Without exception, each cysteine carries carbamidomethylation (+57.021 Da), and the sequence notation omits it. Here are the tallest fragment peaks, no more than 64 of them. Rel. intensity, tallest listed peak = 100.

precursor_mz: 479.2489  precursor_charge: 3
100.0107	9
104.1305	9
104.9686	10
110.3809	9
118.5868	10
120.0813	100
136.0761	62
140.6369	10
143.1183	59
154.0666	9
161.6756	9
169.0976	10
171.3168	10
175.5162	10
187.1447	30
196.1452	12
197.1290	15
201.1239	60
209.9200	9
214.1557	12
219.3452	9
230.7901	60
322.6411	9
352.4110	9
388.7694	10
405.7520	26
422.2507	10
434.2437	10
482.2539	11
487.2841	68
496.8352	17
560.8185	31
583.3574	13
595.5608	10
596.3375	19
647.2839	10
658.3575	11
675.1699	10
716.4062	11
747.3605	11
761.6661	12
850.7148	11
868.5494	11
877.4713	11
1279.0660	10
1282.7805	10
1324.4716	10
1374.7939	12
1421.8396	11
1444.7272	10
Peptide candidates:
- EDAFYARPLPTR 90%
Modified residues: none | Monoisotopic mass: 1434.7256 Da | Precursor error: -0.5 ppm | Share of listed intensity explained: 34% | Bond coverage: 5 of 11 | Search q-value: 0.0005 | Source protein: Membrane-bound acylglycerophosphatidylinositol O-acyltransferase MBOAT7 (Mboat7, Q8CHK3) | Residues: 219-230 | Organism: Mus musculus | Precursor neutral mass: 1434.725 Da | Order taken from the database: E1-D2, A6-R7, P8-R12
Ions assigned: immonium F (120.0813) | immonium Y (136.0761) | y7^2 (405.7520) | y8^2 (487.2841) | y9^2 (560.8185) | y5 (583.3574) | y10^2 (596.3375)

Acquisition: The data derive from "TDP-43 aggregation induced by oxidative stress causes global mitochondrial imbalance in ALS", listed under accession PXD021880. The biological source of the sample is Mus musculus. Cleavage enzyme: trypsin. The instrument in this experiment was Q Exactive HF. Processing: isotope clusters collapsed and converted to charge 1; other peaks left as measured.